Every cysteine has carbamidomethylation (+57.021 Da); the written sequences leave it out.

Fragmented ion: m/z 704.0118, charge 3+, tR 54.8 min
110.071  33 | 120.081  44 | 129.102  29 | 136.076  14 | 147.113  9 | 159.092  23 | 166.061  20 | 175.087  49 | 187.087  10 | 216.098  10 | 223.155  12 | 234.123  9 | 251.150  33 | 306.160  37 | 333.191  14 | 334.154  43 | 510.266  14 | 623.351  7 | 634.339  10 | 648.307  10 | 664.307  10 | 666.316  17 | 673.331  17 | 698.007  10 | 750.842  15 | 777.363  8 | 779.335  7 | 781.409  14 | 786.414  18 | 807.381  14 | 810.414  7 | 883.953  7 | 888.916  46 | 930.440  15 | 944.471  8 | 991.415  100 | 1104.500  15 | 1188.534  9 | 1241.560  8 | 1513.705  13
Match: IHSMKPEVDEYFGLMWK
ID confidence: confident, 99%
Close rivals: none
Elemental formula: C98H144N22O26S2 | Precursor error: +3.4 ppm | Matched intensity: 39% | Backbone bonds with an ion: 9 of 16 | Residues whose order the peaks leave open: S3-K5, P6-V8, D9-E10, G13-M15
Fragment annotation: 110.071 = imm. H; 120.081 = imm. F; 129.102 = y1-H2O; 136.076 = imm. Y; 147.113 = y1; 159.092 = imm. W; 223.155 = a2; 251.150 = b2; 333.191 = y2; 634.339 = y5; 666.316 = y16(3+); 698.007 = p-H2O(3+); 781.409 = y6; 930.440 = y15(2+); 944.471 = y7; 1188.534 = y9; 1513.705 = y12
Probable co-eluting peptide: FWYLTSAHIPDDAMEGTR [z=3] - 334.154 = b2; 664.307 = y6; 779.335 = y7; 991.415 = y9; 1104.500 = y10; 1241.560 = y11

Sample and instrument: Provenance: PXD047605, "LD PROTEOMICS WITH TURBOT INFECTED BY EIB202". The sample originates from Scophthalmus maximus. Liver homogenised in sucrose buffer, lipid droplets purified by ultracentrifugation and washing, proteins extracted; 4D label-free LC-MS/MS on Q Exactive HF. Recorded for this sample: material: liver lipid droplets; time: 48 hours post-injection; treatment: PBS injection (control). The peptides come from proteins digested with trypsin. Instrument: Q Exactive HF, HCD.